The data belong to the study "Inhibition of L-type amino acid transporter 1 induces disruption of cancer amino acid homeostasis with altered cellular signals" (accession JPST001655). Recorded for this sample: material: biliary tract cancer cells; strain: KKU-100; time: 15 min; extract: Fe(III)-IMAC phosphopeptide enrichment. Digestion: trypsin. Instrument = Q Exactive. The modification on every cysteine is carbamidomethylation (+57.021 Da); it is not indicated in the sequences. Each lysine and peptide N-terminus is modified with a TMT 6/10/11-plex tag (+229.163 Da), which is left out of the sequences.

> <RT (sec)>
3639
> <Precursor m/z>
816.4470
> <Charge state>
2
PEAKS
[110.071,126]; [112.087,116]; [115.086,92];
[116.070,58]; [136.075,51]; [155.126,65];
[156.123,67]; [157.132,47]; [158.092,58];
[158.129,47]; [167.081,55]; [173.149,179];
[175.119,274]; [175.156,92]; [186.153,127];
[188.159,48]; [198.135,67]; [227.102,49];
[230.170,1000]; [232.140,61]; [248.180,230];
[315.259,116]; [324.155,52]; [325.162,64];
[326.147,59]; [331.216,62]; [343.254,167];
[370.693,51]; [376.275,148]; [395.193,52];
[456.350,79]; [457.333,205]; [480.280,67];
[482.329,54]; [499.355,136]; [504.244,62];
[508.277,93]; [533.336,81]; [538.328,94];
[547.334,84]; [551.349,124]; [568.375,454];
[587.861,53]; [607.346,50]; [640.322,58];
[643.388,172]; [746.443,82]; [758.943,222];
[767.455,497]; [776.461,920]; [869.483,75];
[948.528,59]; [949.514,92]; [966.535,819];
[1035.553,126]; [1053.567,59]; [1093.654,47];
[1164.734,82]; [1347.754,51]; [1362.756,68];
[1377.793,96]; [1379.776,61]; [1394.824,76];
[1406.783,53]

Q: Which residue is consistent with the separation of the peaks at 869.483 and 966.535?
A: Spacing 97.052 -> proline (P), residue mass 97.053.

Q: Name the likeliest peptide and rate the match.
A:
1. LRS[+79.9663]PPEALVQGR	secure

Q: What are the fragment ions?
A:
- imm(R-NH3), 112.087
- y1-NH3, 158.092
- y1, 175.119
- tag ion, 230.170
- y2, 232.140
- a1, 315.259
- internal PPE, 324.155
- b1, 343.254
- internal PPEA, 395.193
- b2-NH3, 482.329
- b2, 499.355
- internal PPEAL, 508.277
- b8-H3PO4++, 538.328
- b3-H3PO4, 568.375
- b9-H3PO4++, 587.861
- internal PPEALV, 607.346
- y6, 643.388
- p-H3PO4++, 767.455
- y8, 869.483
- y9-H2O, 948.528
- y9-NH3, 949.514
- y9, 966.535
- y10-H3PO4, 1035.553

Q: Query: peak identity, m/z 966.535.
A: The ion observed at m/z 966.535 is y9. It represents the last 9 residues (PPEALVQGR), charge 1+.

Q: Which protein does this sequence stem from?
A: LIM domain and actin-binding protein 1 (LIMA1, Q9UHB6), residues 130 to 141.

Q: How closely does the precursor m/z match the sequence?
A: Using the theoretical m/z of 816.4452, one obtains an error of +2.2 ppm.

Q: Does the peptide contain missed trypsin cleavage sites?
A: Number missed: 1, directly after R2.